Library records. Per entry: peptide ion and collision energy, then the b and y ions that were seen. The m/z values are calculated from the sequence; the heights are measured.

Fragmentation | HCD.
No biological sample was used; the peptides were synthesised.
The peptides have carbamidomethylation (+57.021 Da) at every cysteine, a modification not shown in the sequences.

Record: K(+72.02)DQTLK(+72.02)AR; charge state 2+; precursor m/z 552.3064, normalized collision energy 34
[
(175.119 94) y1
(246.156 30) y2
(316.150 34) b2
(444.209 18) b3
(446.272 40) y3
(452.248 15) y7++
(545.257 3) b4
(559.356 39) y4
(660.404 58) y5
(788.462 91) y6
(903.489 100) y7
(929.494 7) b7
]

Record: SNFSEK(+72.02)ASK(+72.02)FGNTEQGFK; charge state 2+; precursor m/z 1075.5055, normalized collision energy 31
[
(147.113 32) y1
(202.082 89) b2
(294.181 2) y2
(349.151 37) b3
(351.203 47) y3
(436.183 31) b4
(479.261 24) y4
(565.225 21) b5
(614.304 10) y10++
(709.352 36) y6
(721.333 15) b12++
(823.394 23) y7
(836.378 16) b7
(880.416 100) y8
(900.408 20) b15++
(1027.484 95) y9
(1227.600 22) y10
(1314.632 51) y11
(1385.670 54) y12
(1585.786 5) y13
(1714.828 12) y14
]

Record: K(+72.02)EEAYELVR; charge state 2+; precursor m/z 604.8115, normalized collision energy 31
[
(175.119 84) y1
(274.187 8) y2
(330.166 64) b2
(387.271 17) y3
(411.679 1) b6++
(459.209 29) b3
(468.221 2) b7++
(516.314 17) y4
(530.246 13) b4
(679.377 36) y5
(750.414 29) y6
(822.352 1) b6
(879.457 100) y7
(935.436 1) b7
(1008.500 37) y8
]

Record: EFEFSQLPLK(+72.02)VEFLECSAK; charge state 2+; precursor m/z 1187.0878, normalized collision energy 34
[
(147.113 10) y1
(277.118 100) b2
(305.182 21) y3
(406.161 55) b3
(553.229 16) b4
(881.404 15) b7
]

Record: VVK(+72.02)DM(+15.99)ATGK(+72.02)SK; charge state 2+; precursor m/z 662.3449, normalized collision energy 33
[
(147.113 46) y1
(199.144 35) b2
(234.145 37) y2
(331.165 16) b5++
(399.260 26) b3
(434.261 11) y3
(491.282 47) y4
(514.287 7) b4
(563.276 52) y9++
(592.330 45) y5
(612.811 15) y10++
(663.367 79) y6
(810.403 37) y7
(925.430 100) y8
(1125.546 83) y9
]